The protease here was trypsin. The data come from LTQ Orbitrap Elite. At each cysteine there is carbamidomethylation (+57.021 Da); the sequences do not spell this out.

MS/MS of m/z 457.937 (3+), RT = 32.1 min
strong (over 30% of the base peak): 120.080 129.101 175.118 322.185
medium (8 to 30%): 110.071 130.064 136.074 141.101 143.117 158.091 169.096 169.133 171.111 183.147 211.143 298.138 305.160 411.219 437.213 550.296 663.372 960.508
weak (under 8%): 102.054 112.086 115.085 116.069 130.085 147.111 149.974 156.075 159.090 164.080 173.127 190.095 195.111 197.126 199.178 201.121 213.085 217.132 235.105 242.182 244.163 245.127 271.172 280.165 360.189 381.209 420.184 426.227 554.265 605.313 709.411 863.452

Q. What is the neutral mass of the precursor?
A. Using (m/z − 1.00728) × 3, the mass is 1370.789 Da.

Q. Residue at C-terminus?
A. R (arginine).

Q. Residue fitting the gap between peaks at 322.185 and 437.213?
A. The gap equals 115.028 and corresponds to aspartate (D), which has a residue mass of 115.027.

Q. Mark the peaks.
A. 102.054 imm E | 112.086 imm R-NH3 | 120.080 imm F | 141.101 internal-PA-CO | 143.117 a2 | 158.091 y1-NH3 | 169.096 internal-PA | 171.111 b2 | 175.118 y1 | 242.182 internal-LK | 298.138 internal-PAE | 305.160 y2-NH3 | 322.185 y2 | 411.219 internal-PAEI | 420.184 y3-NH3 | 437.213 y3 | 550.296 y4 | 663.372 y5 | 709.411 b7 | 863.452 y7 | 960.508 y8

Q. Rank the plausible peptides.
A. LGLKPAEIIDFR
How sure: 0.99